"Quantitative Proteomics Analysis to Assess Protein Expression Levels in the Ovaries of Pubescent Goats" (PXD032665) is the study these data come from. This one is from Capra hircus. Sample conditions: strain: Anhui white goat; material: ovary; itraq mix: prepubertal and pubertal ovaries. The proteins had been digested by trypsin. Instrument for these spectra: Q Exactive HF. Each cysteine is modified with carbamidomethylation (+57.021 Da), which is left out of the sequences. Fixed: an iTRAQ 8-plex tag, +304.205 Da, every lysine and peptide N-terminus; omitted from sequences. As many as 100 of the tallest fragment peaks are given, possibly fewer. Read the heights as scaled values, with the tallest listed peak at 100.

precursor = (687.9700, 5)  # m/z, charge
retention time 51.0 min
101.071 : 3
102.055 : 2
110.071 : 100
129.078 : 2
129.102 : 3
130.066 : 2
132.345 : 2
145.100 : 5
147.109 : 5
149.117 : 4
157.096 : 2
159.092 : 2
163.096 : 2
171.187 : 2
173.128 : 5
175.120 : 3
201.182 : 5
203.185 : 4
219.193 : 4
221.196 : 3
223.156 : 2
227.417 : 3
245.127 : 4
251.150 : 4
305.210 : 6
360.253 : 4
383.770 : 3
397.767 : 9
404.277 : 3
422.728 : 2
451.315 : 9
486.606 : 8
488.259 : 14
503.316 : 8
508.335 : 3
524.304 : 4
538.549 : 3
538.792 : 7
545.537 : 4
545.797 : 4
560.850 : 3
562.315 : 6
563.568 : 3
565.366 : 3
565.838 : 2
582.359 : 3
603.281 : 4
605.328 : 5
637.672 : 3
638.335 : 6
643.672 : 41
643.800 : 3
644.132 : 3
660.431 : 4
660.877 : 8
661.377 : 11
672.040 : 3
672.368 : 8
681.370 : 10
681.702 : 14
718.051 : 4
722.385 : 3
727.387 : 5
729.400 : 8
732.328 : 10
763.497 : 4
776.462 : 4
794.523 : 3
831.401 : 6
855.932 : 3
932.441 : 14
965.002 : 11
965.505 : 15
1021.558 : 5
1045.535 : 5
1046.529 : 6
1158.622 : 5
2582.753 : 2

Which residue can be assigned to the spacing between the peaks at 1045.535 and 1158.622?
Gap of 113.087 observed, consistent with residue mass 113.084 for leucine or isoleucine (L/I).

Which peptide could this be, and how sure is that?
GKPNWEHLNEDLHVLITVEDAQNR (prob. 99%)

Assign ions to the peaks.
* 175.120 = y1
* 488.259 = y4
* 603.281 = y5
* 732.328 = y6
* 831.401 = y7
* 932.441 = y8
* 1045.535 = y9
* 1158.622 = y10
* 794.523 = b2
* 397.767 = b2++
* 503.316 = b4++
* 660.877 = b6++
* 729.400 = b7++
* 486.606 = b7+++
* 524.304 = b8+++
* 562.315 = b9+++
* 605.328 = b10+++
* 965.002 = b11++
* 643.672 = b11+++
* 1021.558 = b12++
* 681.370 = b12+++
* 223.156 = int. HL-CO
* 251.150 = int. HL
* 101.071 = imm. Q
* 102.055 = imm. E
* 110.071 = imm. H
* 159.092 = imm. W
* 305.210 = whole tag
* 661.377 = b6++ iso1
* 681.702 = b12+++ iso1
* 965.505 = b11++ iso1
* 1046.529 = y9 iso1